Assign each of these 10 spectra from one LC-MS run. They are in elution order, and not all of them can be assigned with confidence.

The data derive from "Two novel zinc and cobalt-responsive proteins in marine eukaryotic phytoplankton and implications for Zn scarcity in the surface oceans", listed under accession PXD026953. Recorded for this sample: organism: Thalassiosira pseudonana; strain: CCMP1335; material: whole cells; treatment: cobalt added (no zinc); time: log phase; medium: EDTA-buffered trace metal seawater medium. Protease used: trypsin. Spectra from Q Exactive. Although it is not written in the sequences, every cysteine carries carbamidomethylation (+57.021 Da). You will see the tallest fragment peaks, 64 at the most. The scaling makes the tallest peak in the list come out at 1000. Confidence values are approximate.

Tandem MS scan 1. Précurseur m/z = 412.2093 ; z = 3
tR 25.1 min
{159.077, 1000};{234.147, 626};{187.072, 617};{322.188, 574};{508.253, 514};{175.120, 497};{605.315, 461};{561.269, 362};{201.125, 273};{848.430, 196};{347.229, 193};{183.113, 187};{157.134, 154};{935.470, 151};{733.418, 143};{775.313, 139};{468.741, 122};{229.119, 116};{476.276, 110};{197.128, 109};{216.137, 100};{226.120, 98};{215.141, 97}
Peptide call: IDASDKEELSK [secure, 99%]
Marked peaks: y2 (234.147); y5 (605.315); y10^2 (561.269); a2 (201.125); y7 (848.430); y3 (347.229); y8 (935.470); y6 (733.418); b2 (229.119); y4 (476.276); y2-H2O (216.137)

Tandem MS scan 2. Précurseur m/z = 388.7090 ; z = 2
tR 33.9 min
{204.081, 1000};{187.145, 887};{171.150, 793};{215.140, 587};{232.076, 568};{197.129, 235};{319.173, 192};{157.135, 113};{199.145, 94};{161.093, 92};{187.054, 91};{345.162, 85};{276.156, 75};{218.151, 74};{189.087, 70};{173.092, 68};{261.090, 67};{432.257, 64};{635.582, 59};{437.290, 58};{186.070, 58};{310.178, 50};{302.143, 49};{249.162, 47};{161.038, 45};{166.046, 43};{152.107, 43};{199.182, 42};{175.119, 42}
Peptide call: CALISGR [probable, 95%]
Marked peaks: a2 (204.081); b2 (232.076); y3 (319.173); b3 (345.162); y4 (432.257); y3-NH3 (302.143); y1 (175.119)

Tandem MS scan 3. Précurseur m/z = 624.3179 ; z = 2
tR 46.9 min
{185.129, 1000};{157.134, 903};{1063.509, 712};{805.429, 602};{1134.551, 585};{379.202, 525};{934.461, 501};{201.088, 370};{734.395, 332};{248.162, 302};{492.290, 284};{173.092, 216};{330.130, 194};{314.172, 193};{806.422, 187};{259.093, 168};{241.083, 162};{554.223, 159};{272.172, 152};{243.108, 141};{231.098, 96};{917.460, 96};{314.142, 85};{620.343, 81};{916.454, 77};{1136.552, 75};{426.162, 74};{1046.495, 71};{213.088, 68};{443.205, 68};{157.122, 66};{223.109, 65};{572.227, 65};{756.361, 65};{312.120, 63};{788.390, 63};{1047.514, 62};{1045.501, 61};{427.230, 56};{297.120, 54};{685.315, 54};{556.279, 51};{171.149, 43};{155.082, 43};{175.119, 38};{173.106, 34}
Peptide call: IAEEANQIMTK [secure, 99%]
Marked peaks: b2 (185.129); a2 (157.134); y9 (1063.509); y7 (805.429); y10 (1134.551); y3 (379.202); y8 (934.461); int AE (201.088); y6 (734.395); y2 (248.162); y4 (492.290); int AE-CO (173.092); int AEE (330.130); b3 (314.172); int EE (259.093); int EE-H2O (241.083); int NQ (243.108); int EE-CO (231.098); y5 (620.343); y8-H2O (916.454); y9-NH3 (1046.495); b7 (756.361); int AEE-H2O (312.120); y7-NH3 (788.390); y9-H2O (1045.501); int ANQI (427.230)

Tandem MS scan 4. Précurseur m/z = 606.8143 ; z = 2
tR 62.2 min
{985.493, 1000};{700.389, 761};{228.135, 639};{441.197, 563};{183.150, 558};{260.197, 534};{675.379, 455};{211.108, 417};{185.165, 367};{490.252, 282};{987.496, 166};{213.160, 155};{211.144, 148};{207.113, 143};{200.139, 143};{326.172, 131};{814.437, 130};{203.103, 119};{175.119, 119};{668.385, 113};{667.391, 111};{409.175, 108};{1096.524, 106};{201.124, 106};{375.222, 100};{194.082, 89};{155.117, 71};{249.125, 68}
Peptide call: VQGNNPLDDIK [favoured, 80%]; else VQGNNPLDDLK [outside chance, 15%]
These differ only by I and L, which have the same mass.
Marked peaks for the first candidate: y9 (985.493); y6 (700.389); b2 (228.135); int PLDD (441.197); int PL-CO (183.150); y2 (260.197); b2-NH3 (211.108); y4 (490.252); int PL (211.144); a2 (200.139); int PLD (326.172); y7 (814.437); y10-NH3 (1096.524); y3 (375.222)

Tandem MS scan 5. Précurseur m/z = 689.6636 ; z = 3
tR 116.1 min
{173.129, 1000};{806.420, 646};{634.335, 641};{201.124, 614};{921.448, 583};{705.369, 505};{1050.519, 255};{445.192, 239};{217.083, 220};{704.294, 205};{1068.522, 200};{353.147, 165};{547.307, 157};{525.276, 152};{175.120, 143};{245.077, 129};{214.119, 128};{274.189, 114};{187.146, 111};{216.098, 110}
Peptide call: SIEDLPGSEAFDTASCIVR [secure, 99%]
Marked peaks: a2 (173.129); y7 (806.420); y5 (634.335); b2 (201.124); y8 (921.448); y6 (705.369); y9-H2O (1050.519); b4 (445.192); int SE (217.083); y9 (1068.522); y4 (547.307); y1 (175.120); int ED (245.077); y2 (274.189)

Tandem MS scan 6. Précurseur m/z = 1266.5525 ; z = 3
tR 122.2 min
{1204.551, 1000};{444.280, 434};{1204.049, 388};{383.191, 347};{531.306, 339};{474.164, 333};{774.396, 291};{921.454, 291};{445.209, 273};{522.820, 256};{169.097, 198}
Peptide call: [Acetyl]-ATPAFECPTDVCPPMFDQYAGQTSYFGGESPLSK [uncertain, 60%]
Marked peaks: y22^2 13C (1204.551); y4 (444.280); y22^2 (1204.049); b4 (383.191); y5 (531.306); int CPTD (474.164); y8 (774.396); y9 (921.454); int PAFE (445.209); int PA (169.097)

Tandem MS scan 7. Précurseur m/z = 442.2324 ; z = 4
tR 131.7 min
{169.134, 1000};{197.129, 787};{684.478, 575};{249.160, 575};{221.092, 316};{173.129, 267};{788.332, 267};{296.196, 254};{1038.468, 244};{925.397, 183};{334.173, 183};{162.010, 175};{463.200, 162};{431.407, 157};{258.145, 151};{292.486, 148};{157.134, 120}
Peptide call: LYGVPVVLHTDHCQK [probable, 90%]
Marked peaks: a2 (249.160); y6 (788.332); int VPV (296.196); y8 (1038.468); y7 (925.397); b3 (334.173); y7^2 (463.200); y2-NH3 (258.145)

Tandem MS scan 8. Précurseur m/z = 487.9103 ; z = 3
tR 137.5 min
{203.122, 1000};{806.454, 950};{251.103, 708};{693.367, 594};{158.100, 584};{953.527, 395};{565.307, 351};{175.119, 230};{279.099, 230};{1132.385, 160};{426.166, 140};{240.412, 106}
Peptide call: MVDYFLQDFKR [secure, 99%]
Marked peaks: a2 (203.122); y6 (806.454); int DY-CO (251.103); y5 (693.367); y7 (953.527); y4 (565.307); y1 (175.119); int DY (279.099); int DYF (426.166)

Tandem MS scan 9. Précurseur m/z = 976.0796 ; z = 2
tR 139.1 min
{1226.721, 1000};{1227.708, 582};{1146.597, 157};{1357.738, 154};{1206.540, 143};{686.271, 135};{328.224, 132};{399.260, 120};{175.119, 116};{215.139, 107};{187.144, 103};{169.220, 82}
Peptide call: TIIAVQVPSALPSLVSSIR [probable, 90%]
Marked peaks: y12 (1226.721); b3 (328.224); b4 (399.260); y1 (175.119); b2 (215.139); a2 (187.144)

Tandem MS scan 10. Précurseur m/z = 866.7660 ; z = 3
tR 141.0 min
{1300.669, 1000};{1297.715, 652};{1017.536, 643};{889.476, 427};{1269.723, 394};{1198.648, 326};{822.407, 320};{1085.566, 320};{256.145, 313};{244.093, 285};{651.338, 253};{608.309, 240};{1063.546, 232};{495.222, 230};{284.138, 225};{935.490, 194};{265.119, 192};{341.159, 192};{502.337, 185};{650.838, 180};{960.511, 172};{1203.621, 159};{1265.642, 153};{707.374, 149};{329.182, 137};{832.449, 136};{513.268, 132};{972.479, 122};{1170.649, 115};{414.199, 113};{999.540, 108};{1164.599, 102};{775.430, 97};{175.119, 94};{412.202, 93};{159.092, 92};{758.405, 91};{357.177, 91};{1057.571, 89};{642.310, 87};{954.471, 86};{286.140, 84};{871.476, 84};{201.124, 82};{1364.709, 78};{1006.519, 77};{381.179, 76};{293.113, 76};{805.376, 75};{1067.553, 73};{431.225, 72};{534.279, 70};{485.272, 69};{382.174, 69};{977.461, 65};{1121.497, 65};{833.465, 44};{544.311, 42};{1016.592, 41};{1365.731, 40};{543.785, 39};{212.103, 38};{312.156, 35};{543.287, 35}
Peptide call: GADLGVEYTAGSIVTTGALDVLNM[Oxidation]SK [secure, 99%]
Marked peaks: y7 (822.407); b3 (244.093); y5 (608.309); y10 (1063.546); y4 (495.222); y8 (935.490); y12 (1265.642); y6 (707.374); a4 (329.182); b6 (513.268); b5 (414.199); y11 (1164.599); y7-CH4SO (758.405); b4 (357.177); b7 (642.310); int DLG (286.140); y13 (1364.709); y9 (1006.519); y3 (381.179); b8 (805.376); y4-CH4SO (431.225); a6 (485.272); b10 (977.461); b12 (1121.497); y5-CH4SO (544.311)